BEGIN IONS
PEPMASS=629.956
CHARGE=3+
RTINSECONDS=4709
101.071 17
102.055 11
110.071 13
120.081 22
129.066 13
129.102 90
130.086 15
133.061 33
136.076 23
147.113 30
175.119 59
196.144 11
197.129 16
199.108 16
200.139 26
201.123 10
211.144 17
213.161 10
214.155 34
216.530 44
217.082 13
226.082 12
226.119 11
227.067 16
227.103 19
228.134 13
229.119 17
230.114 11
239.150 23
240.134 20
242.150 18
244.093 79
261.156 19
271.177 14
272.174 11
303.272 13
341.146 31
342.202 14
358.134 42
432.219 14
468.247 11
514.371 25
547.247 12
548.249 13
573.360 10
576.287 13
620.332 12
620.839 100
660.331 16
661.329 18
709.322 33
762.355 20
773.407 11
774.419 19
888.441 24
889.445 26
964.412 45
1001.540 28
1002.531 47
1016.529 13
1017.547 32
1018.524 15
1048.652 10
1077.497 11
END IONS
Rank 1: DQNLPENISN[Deamidated]GEHYTR
Confidence: high
Other contenders: -
Mods: deamidation on N10
Bonds covered: 8 of 15
Protein: Solute carrier family 22 member 23 (SLC22A23, A1A5C7)
Taxon: Homo sapiens
Precursor neutral mass: 1886.846 Da
Order taken from the database: D1-Q2, P5-N7, S9-N10, G11-E12, H13-T15
Fragment ions: 101.071: Imm-Q, 102.055: Imm-E, 110.071: Imm-H, 136.076: Imm-Y, 175.119: y1, 226.082: b2-H2O, 227.067: b2-NH3, 244.093: b2, 341.146: int. PEN, 358.134: b3, 576.287: y4, 709.322: y12++, 762.355: y6, 964.412: y8, 1077.497: y9

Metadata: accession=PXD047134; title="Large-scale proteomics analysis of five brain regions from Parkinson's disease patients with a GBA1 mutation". Sample: Homo sapiens. Sample details: material: brain tissue; clinical group: control. Proteolysis was carried out with trypsin. Precursors were fragmented using HCD; instrument: Q Exactive HF.